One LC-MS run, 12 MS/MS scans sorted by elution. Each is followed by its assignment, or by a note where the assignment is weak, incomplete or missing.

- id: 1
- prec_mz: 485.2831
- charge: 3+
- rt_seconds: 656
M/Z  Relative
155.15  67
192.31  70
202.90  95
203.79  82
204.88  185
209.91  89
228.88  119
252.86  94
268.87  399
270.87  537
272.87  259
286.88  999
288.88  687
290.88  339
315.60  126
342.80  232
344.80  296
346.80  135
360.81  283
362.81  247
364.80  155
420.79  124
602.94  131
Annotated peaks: none
Best candidate: none found

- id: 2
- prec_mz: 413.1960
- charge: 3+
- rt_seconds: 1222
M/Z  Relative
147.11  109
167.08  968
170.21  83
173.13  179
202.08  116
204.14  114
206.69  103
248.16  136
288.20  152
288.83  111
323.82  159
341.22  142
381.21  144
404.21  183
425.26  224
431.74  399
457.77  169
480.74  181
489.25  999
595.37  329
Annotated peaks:
147.11	y1
248.16	y2
381.21	y6++
431.74	y7++
480.74	y8-NH3++
489.25	y8++
Best candidate: EMDTDRELTK, 95%
Molecular formula: C49H84N14O21S | Error: +0.4 ppm | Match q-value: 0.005 | Protein's organism: Arabidopsis thaliana

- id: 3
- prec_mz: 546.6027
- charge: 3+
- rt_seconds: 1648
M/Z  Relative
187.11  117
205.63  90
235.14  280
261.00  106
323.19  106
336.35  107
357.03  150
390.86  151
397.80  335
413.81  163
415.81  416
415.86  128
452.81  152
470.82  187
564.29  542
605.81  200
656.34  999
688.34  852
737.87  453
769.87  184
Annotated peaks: none
Best candidate: no reliable match

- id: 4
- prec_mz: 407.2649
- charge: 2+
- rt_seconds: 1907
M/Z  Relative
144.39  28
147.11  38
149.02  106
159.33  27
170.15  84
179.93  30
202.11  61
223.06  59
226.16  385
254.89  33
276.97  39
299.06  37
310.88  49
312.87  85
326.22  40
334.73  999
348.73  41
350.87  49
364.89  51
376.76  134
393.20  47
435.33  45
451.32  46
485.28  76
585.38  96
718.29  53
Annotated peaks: none
Best candidate: no peptide assigned

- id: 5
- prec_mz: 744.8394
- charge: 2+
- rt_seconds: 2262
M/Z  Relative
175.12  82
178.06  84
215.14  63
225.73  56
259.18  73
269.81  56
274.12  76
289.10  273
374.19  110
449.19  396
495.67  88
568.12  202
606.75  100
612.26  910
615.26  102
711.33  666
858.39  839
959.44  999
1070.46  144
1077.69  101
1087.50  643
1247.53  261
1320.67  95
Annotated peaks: none
Best candidate: no confident match

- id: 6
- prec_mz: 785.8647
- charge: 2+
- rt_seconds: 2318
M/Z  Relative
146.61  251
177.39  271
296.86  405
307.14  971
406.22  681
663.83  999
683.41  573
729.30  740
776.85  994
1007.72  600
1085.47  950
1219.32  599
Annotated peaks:
307.14	y2
406.22	y3
663.83	y10++
729.30	y5
776.85	p-H2O++
1085.47	y8
Best candidate: EDLKDIQC(+57.02)YVC(+57.02)K, 90%
Molecular formula: C66H107N17O23S2 | Error: -1.2 ppm | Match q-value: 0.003

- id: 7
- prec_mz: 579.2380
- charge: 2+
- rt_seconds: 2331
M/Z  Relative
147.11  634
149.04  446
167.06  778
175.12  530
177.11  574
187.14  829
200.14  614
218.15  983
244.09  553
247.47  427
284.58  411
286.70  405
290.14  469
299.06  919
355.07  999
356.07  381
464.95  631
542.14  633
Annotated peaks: none
Best candidate: no peptide assigned

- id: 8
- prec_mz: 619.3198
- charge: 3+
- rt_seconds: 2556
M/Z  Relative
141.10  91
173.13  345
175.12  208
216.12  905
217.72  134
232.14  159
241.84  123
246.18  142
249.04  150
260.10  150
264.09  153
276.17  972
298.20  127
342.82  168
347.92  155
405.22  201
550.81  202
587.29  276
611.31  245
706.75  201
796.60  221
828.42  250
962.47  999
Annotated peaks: none
Best candidate: unassigned

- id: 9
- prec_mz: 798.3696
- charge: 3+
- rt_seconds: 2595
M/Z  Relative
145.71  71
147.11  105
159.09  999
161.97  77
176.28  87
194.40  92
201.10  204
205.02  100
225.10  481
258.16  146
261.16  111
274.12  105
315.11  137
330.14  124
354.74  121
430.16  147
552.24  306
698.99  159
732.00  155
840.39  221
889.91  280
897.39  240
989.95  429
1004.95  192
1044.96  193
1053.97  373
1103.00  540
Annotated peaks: none
Best candidate: not identified

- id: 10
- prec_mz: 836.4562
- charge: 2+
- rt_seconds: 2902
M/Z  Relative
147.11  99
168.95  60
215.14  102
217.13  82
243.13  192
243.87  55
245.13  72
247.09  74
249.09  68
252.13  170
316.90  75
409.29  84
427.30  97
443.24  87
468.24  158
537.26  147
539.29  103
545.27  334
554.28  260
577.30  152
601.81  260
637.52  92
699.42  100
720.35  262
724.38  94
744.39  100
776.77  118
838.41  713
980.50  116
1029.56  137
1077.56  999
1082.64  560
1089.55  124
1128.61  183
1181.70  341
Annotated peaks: none
Best candidate: unknown

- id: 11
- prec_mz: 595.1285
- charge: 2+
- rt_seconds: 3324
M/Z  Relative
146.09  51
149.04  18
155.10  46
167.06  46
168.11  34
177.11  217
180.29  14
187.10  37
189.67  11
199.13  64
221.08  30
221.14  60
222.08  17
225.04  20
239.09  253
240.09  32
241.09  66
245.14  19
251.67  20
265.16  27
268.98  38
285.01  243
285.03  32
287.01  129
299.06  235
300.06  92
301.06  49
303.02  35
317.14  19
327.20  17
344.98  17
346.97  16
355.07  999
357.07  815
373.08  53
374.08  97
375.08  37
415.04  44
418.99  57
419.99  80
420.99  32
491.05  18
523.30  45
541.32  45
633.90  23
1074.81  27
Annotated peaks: none
Best candidate: no confident match

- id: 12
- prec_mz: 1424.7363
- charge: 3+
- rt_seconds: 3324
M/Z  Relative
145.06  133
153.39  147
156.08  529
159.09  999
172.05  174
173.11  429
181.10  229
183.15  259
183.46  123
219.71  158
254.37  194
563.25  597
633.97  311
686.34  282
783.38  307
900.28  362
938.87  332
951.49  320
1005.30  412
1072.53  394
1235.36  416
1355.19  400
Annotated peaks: none
Best candidate: not identified

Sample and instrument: Organism: Arabidopsis thaliana. The study maps the protein interaction landscape of the plant SnRK1 kinase complex in Arabidopsis. This part holds affinity purification–mass spectrometry runs of GSrhino-tagged SnRK1 subunits and interactors, expressed in cell cultures or seedlings, with some experiments using DSP cross-linking or digitonin. GSrhino tag affinity purification on IgG magnetic beads from total protein extracts (some with DSP cross-linking or digitonin, or TAP), on-bead or in-solution Trypsin/Lys-C digestion, label-free LC-MS/MS on LTQ Orbitrap Velos or Q Exactive. Protease used: trypsin.